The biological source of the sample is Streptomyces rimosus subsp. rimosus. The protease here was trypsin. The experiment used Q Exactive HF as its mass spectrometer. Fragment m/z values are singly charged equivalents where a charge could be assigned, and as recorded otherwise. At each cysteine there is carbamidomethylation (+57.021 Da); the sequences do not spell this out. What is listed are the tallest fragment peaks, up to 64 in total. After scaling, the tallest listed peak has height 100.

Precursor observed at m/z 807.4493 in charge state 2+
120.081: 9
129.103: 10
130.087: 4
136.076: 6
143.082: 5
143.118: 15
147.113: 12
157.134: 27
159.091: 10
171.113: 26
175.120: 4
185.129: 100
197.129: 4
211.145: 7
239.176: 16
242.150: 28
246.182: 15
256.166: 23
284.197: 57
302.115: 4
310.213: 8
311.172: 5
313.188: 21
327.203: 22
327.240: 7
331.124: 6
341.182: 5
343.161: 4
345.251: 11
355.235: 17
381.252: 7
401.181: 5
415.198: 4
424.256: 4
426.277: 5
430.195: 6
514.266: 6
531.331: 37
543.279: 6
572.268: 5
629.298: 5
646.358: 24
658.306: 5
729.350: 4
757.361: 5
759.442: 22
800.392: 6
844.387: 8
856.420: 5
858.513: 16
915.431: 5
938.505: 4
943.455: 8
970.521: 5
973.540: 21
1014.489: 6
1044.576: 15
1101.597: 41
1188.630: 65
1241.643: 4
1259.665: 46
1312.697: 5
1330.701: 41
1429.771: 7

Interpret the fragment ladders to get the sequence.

Precursor at m/z 807.4493 and 2+, hence neutral mass 1612.884 Da.

With water plus a proton (19.018) as the starting point, the y ladder from the C-terminus reads:
y1 147.113: +128.095 = K
y2 246.182: +99.069 = V
y3 345.251: +99.069 = V
y4 531.331: +186.080 = W
y5 646.358: +115.027 = D
y6 759.442: +113.084 = L/I
y7 858.513: +99.071 = V
y8 973.540: +115.027 = D
y9 1044.576: +71.036 = A
y10 1101.597: +57.021 = G
y11 1188.630: +87.033 = S
y12 1259.665: +71.035 = A
y13 1330.701: +71.036 = A
y14 1429.771: +99.070 = V
From the end of the y ladder to the whole peptide (MH+): 184.12 = a mass that would fit A + L/I

b-ion ladder, read starting at the N-terminus, from a single proton (1.007):
b2 185.129: +184.122 = a mass that would fit A + L/I
b3 284.197: +99.068 = V
b4 355.235: +71.038 = A

Together the steps give [gap 184.122]VAASGADVLDWVVK, with each open stretch written as its mass. Leu and Ile weigh the same, so both are written L.

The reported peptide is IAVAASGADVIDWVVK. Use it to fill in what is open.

184.122 = IA (calculated 184.121)
Peptide mass: 1612.882 Da (calculated).

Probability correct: 0.99
Peak labels:
- b(2), 185.129
- y(11), 1188.630
- b(3), 284.197
- y(12), 1259.665
- y(10), 1101.597
- y(13), 1330.701
- y(4), 531.331
- internal AVA, 242.150
- a(2), 157.134
- internal AV, 171.113
- y(5), 646.358
- y(6), 759.442
- y(8), 973.540
- internal AVAA, 313.188
- b(4), 355.235
- y(7), 858.513
- y(2), 246.182
- internal AV-CO, 143.118
- y(9), 1044.576
- y(1), 147.113
- y(3), 345.251
- y(1)-H2O, 129.103
- imm(W), 159.091
- y(3)-H2O, 327.240
- y(14), 1429.771
- internal VIDW, 514.266
- internal SGAD, 331.124
- internal DWV, 401.181
- y(13)-H2O, 1312.697
- internal AA, 143.082
- internal DW, 302.115
- internal GADV, 343.161
- internal IDW, 415.198
- y(1)-NH3, 130.087